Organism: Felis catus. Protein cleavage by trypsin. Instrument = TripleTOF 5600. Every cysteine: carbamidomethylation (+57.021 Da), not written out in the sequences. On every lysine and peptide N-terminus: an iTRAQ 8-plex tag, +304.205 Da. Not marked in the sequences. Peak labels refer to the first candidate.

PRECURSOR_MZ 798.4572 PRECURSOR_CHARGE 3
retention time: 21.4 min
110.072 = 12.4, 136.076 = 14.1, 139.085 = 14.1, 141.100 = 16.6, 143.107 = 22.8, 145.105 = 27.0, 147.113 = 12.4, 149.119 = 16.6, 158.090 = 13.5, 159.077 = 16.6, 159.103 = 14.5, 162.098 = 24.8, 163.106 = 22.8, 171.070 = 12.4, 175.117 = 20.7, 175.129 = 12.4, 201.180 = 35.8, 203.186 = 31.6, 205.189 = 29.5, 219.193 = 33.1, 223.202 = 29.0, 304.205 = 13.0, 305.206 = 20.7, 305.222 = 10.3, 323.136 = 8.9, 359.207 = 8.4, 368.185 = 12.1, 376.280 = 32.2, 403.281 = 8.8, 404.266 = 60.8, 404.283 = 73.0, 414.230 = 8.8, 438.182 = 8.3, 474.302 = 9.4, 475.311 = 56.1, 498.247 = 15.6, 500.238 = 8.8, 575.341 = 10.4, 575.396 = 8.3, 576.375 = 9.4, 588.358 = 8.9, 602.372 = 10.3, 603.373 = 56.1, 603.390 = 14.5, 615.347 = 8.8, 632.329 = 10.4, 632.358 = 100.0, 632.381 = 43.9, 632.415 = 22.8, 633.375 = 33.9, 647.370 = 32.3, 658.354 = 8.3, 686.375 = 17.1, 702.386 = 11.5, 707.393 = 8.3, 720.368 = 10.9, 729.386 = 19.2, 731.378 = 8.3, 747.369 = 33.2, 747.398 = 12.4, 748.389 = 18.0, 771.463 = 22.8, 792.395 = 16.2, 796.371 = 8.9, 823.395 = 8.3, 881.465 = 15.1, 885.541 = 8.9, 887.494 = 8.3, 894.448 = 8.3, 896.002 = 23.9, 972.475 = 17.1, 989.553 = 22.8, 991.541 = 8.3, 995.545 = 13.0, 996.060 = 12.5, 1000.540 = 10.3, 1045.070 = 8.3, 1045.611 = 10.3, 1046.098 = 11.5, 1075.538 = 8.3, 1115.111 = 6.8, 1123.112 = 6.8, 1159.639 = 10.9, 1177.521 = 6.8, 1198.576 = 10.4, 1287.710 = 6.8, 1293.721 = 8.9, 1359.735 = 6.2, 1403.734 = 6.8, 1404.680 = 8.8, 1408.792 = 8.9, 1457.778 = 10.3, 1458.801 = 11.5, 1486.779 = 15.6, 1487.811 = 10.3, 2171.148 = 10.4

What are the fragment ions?
y_1-NH3 at 158.090; y_1 at 175.117; a_1 at 376.280; b_1 at 404.283; y_4 at 474.302; b_2 at 475.311; y_5 at 575.341; b_3 at 603.373; y_6-NH3 at 615.347; y_6 at 632.381; y_9++ at 647.370; y_7-H2O at 729.386; y_7 at 747.398; b_5 at 771.463; y_14-NH3++ at 887.494; y_14++ at 896.002; y_16++ at 995.545; y_9 at 1293.721; y_10 at 1408.792

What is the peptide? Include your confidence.
1) VAQPAITDNKDGTVTVR | 0.99

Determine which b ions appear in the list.
b1, b2, b3 and b5.

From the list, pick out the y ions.
y1, y4, y5, y6, y7, y9, y10, y14 and y16.

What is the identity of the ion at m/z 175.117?
Peak at m/z 175.117, assigned y_1: the last residue (R), charge 1+.

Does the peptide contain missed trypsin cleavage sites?
It contains 1, located after K10.